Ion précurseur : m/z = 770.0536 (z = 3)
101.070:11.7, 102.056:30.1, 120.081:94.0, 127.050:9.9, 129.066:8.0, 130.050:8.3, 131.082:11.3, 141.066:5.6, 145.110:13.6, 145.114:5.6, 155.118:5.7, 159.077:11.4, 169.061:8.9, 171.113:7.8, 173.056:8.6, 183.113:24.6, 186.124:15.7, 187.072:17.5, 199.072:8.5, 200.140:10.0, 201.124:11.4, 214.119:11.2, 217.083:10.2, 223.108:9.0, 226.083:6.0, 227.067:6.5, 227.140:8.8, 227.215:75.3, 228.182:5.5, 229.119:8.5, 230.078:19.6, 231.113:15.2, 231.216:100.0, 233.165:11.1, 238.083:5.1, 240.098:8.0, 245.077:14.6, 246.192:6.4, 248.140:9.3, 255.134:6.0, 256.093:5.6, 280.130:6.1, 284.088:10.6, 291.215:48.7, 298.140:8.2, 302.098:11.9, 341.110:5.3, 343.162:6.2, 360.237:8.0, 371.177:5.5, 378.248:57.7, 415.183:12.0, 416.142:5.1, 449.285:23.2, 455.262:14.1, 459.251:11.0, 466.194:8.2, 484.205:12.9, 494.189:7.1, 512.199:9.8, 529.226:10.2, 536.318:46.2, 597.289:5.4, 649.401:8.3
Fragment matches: 291.215 y1, 343.162 b3, 529.226 b5, 186.124 y2-17^2+, 512.199 b5-17, 101.070 a1, 200.140 a2, 102.056 imm(E), 145.110 whole tag
Possible peptides:
  QVDEGMWPPPNNLLNQSPK[+144.1021]	30%
  [+144.1021]-DTMK[+144.1021]NSTVMTQTSESSK[+144.1021] isolated at M+1	5%
Another sequence also explains some of the peaks.

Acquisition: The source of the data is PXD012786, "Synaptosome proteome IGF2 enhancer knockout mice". This sample is of Mus musculus origin. Conditions of this sample: strain: 129S1 background; material: striatal synaptosomes; itraq channels: wild type and Igf2 enhancer knockout striatum pools. Digestion: trypsin. Acquisition instrument: Q Exactive.